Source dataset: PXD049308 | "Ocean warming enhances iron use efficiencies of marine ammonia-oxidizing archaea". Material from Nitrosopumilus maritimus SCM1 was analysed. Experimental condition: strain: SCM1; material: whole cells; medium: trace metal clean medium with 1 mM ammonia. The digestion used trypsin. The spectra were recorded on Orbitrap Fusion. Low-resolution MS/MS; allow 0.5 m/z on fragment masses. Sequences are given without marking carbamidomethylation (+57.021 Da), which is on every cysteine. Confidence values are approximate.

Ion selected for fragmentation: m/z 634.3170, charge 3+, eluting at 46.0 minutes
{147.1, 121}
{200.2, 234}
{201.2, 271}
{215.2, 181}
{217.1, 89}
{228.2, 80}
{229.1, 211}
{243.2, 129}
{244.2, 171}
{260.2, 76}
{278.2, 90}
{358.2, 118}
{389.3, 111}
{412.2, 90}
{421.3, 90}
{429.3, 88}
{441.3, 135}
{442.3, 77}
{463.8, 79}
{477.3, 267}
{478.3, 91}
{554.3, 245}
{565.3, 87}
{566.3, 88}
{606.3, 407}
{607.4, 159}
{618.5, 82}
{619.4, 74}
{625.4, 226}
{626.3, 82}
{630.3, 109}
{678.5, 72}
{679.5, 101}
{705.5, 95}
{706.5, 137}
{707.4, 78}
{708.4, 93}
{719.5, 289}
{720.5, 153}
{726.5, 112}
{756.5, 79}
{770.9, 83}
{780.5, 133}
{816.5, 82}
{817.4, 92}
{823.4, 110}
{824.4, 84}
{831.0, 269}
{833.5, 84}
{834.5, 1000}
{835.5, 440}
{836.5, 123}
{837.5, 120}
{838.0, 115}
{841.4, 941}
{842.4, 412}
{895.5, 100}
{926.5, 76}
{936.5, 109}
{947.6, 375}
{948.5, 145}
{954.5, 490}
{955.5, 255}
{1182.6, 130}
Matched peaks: 147.1 -> y1 +K; 278.2 -> y2 +M; 477.3 -> y4 +AQ; 606.3 -> y5 +E; 719.5 -> y6 +L; 834.5 -> y7 +D; 947.6 -> y8 +I; 441.3 -> b4; 554.3 -> b5 +I; 625.4 -> b6 +A; 726.5 -> b7 +T; 841.4 -> b8 +D; 421.3 -> b8++; 954.5 -> b9 +I; 1182.6 -> b11 +ID; 260.2 -> y2-H2O; 389.3 -> y3-NH3; 816.5 -> y7-H2O; 817.4 -> y7-NH3; 708.4 -> b7-H2O; 412.2 -> b8-H2O++; 936.5 -> b9-H2O; 926.5 -> a9; 478.3 -> y4 M+1; 607.4 -> y5 M+1; 626.3 -> b6 M+1; 720.5 -> y6 M+1; 835.5 -> y7 M+1; 842.4 -> b8 M+1; 948.5 -> y8 M+1; 955.5 -> b9 M+1
Peptide call: STHDIATDIIDLEAQMK
Estimated confidence: 99%
Chemical formula: C80H133N21O30S
Precursor error: +2.3 ppm
Share of listed intensity explained: 65%
Bond coverage: 12 of 16
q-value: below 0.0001
Measured neutral mass: 1899.929 Da